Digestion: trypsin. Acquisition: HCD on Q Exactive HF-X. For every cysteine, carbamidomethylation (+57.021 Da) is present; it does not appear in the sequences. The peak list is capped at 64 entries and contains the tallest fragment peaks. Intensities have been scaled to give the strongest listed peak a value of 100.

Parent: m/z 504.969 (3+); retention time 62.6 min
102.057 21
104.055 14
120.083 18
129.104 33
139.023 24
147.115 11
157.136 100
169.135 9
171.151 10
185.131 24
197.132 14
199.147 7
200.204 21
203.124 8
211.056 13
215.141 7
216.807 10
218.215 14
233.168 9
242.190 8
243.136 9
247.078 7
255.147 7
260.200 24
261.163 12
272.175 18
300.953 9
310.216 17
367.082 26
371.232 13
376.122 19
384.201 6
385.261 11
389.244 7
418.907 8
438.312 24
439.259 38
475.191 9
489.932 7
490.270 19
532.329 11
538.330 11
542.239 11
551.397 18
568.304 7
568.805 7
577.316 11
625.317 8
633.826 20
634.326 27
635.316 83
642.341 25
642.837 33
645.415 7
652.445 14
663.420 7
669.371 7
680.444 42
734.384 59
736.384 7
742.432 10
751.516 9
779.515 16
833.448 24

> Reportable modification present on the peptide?
No modifications to list.

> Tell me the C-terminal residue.
Lysine [K].

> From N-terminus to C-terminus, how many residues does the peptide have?
Peptide length = 13 residues.

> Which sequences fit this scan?
KIPVLEVVMDELK
How sure: very high, 99%

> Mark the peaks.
[(147.115, "y1"), (260.200, "y2"), (389.244, "y3"), (635.316, "y5"), (734.384, "y6"), (833.448, "y7"), (242.190, "b2"), (438.312, "b4"), (551.397, "b5"), (680.444, "b6"), (779.515, "b7"), (129.104, "y1-H2O"), (371.232, "y3-H2O"), (663.420, "b6-NH3"), (652.445, "a6"), (751.516, "a7"), (310.216, "int IPV"), (376.122, "int MDE"), (439.259, "int PVLE"), (475.191, "int VMDE"), (538.330, "int PVLEV"), (102.057, "Imm-E"), (104.055, "Imm-M")]

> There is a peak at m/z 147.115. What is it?
The ion y1 gives the peak at m/z 147.115; it corresponds to the last residue (K), charge 1+.